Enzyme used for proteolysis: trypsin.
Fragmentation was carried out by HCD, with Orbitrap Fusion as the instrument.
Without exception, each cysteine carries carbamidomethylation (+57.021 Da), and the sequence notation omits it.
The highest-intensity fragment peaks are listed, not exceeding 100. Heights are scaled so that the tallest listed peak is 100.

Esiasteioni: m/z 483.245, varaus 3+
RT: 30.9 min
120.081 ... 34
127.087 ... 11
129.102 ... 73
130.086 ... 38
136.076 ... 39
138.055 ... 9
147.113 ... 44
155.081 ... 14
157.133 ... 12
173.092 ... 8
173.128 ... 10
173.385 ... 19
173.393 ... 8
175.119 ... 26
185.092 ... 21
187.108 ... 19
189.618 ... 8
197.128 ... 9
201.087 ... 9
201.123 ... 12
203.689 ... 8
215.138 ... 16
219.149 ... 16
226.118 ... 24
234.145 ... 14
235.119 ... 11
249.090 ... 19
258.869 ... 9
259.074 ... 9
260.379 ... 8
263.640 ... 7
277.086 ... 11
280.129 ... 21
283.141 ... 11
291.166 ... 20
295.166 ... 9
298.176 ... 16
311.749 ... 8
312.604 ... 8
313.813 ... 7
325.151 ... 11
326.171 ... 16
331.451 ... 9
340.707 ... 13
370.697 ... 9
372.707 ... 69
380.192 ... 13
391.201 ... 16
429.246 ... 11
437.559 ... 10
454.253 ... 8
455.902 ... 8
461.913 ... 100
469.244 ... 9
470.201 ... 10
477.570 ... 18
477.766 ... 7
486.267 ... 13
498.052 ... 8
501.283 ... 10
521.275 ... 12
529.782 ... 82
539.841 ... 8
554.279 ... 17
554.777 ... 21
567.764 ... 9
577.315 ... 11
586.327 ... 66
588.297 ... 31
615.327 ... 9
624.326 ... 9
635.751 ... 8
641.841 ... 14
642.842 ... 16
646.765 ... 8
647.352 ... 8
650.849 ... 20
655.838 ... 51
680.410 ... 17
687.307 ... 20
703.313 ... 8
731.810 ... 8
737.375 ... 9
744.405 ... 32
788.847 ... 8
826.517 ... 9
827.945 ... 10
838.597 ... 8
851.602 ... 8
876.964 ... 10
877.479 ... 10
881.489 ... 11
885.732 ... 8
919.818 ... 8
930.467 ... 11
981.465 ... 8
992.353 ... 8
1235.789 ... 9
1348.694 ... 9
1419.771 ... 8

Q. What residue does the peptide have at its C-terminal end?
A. K, lysine.

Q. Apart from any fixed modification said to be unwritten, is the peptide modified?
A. Modified: yes (oxidation on M1).

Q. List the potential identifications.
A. M[Oxidation]ELSNLRPAEGSK (very high, 99%)

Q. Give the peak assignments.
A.
y1-H2O: 129.102
y1-NH3: 130.086
y1: 147.113
y2: 234.145
a2: 249.090
b2-H2O: 259.074
b2: 277.086
y3: 291.166
b3-CH4SO: 326.171
y7 2+: 372.707
y8 2+: 429.246
precursor-CH4SO 3+: 461.913
precursor-NH3 3+: 477.570
y9 2+: 486.267
y10-NH3 2+: 521.275
y10 2+: 529.782
y11-H2O 2+: 577.315
y11 2+: 586.327
y6: 588.297
y12-H2O 2+: 641.841
y12 2+: 650.849
b6-NH3: 687.307
y7: 744.405

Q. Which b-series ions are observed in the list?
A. b2.